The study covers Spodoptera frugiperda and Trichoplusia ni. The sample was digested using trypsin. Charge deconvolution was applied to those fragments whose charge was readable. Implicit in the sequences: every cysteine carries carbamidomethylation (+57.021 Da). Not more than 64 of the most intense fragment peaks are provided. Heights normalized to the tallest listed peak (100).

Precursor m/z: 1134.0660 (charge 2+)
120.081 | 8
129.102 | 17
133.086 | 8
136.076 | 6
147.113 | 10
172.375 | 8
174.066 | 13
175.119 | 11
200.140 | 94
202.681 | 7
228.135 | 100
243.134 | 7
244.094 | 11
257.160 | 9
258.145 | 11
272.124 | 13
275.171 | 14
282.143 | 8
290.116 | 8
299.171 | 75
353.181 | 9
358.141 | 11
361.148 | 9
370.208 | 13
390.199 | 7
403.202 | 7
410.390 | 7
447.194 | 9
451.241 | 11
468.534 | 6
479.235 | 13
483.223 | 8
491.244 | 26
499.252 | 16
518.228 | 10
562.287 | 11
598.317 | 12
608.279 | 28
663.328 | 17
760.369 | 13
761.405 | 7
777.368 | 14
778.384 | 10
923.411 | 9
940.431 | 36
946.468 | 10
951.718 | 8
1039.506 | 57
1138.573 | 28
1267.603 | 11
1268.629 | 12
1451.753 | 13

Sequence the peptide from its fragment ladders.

In neutral form, the 2+ precursor at m/z 1134.0660 has a mass of 2266.117 Da.

We read the y series from the C-terminus, starting from water plus a proton (19.018):
y1 147.113: +128.095 = K
y2 275.171: +128.058 = Q
y3 390.199: +115.028 = D
y4 491.244: +101.045 = T
y5 562.287: +71.043 = A
y6 663.328: +101.041 = T
y7 777.368: +114.040 = N
y8 940.431: +163.063 = Y
y9 1039.506: +99.075 = V
y10 1138.573: +99.067 = V
y11 1267.603: +129.030 = E
What remains between the final y ion and the whole peptide (MH+)? 999.52 = a gap that this step does not resolve

b ladder, starting at 1.007 for a proton, read from the N-terminus:
b2 228.135: +227.128 = a gap consistent with A + R, or L/I + N, or Q + V
b3 299.171: +71.036 = A
b4 370.208: +71.037 = A
b5 499.252: +129.044 = E
b6 598.317: +99.065 = V

Joining the ladders at b 598.317 and y 1267.603: 402.21 = a gap that this step does not resolve

Reading, N- to C-terminus: <gap 227.128>AAEV<gap 402.21>EVVYNTATDQK (unresolved stretches are given as masses).

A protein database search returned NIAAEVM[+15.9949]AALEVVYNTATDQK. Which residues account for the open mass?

NI weighs 227.127, for the gap of 227.128.
M[+15.9949]AAL weighs 402.194, for the gap of 402.21.
The peptide's calculated mass is 2266.115 Da.

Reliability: confident, 99%
Peak identities: y1-18 129.102, imm Y 136.076, y1 147.113, a2 200.140, b2 228.135, internal-LE 243.134, internal-DQ 244.094, y2-18 257.160, y2-17 258.145, internal-AAE 272.124, y2 275.171, b3-17 282.143, internal-M[+15.9949]AA 290.116, b3 299.171, b4-17 353.181, b4 370.208, y3 390.199, internal-M[+15.9949]AAL 403.202, y4 491.244, b5 499.252, y5 562.287, b6 598.317, y6 663.328, y7 777.368, y8-17 923.411, y8 940.431, y9 1039.506, y10 1138.573, y11 1267.603, y13 1451.753